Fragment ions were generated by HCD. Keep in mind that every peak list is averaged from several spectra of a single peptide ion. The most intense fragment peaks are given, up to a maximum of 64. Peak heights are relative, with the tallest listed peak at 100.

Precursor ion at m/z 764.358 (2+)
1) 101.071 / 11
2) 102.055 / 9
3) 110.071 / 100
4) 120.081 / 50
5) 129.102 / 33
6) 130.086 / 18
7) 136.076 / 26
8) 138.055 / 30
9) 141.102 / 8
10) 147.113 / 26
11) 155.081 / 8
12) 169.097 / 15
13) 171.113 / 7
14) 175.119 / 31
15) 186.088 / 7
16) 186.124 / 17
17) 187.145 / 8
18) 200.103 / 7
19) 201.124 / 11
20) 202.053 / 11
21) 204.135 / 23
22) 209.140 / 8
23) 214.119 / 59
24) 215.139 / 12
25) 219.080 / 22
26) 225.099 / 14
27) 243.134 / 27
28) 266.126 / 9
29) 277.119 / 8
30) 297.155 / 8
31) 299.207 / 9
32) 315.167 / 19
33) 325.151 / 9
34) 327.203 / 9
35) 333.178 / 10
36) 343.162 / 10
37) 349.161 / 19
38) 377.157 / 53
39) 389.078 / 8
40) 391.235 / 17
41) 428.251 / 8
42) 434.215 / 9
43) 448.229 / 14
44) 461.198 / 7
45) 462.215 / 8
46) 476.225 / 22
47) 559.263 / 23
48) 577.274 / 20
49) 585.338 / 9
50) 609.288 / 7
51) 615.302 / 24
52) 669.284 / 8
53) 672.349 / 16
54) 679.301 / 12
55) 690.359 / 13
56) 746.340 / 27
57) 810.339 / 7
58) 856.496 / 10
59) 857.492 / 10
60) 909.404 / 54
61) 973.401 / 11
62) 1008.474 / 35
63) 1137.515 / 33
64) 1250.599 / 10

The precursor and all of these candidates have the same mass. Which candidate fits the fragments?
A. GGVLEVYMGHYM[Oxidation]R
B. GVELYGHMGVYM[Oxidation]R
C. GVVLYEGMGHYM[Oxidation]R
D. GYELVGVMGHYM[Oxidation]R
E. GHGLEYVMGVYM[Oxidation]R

Answer: A

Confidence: strong, 85%
Alternative assignments: GGVLEVYM[Oxidation]GHYMR [very weak, 10%]
Fragment annotation, assuming the first: H immonium = 110.071, b3 = 214.119, y7-CH4SO = 909.404, y8-CH4SO = 1008.474, y9-CH4SO = 1137.515, y1 = 175.119, y6-CH4SO = 746.340, Y immonium = 136.076, y5-CH4SO = 615.302, a3 = 186.124, y5 = 679.301, y7 = 973.401, y10-CH4SO = 1250.599, b4 = 327.203, E immonium = 102.055, a4 = 299.207, y6 = 810.339